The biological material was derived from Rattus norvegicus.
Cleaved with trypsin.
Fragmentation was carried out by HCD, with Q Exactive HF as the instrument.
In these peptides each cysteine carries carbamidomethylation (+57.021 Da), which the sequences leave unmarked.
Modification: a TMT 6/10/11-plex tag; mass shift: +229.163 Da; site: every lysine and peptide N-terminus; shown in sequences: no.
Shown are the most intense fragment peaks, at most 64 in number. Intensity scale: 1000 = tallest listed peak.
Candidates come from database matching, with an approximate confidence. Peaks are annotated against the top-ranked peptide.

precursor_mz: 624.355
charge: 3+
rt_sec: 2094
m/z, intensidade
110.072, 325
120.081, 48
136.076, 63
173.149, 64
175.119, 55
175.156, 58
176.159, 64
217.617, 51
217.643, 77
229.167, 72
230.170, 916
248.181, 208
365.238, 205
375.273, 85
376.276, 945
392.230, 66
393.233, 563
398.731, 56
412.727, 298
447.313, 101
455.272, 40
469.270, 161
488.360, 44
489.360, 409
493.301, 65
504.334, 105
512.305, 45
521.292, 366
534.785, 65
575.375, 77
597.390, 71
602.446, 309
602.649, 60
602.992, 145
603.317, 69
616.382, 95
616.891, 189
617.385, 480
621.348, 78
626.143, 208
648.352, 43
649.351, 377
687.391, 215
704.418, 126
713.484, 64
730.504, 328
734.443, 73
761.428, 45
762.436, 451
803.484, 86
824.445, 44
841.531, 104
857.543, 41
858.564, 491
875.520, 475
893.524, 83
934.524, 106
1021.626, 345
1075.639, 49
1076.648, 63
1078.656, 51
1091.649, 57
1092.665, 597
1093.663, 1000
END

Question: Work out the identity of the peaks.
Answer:
imm H 110.072
tag ion 230.170
y1 376.276
b5^2+ 412.727
y2 447.313
b6^2+ 469.270
b7^2+ 534.785
y3 575.375
b4 687.391
y4 704.418
y5 803.484
b5 824.445
y6 934.524

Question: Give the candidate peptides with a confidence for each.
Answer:
1) ETLNHLMVEQAK [0.99]

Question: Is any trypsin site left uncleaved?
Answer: Zero.

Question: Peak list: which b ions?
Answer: b4, b5, b6 and b7.

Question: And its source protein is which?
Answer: Unconventional myosin-Va (Myo5a, Q9QYF3), residues 1039 to 1050.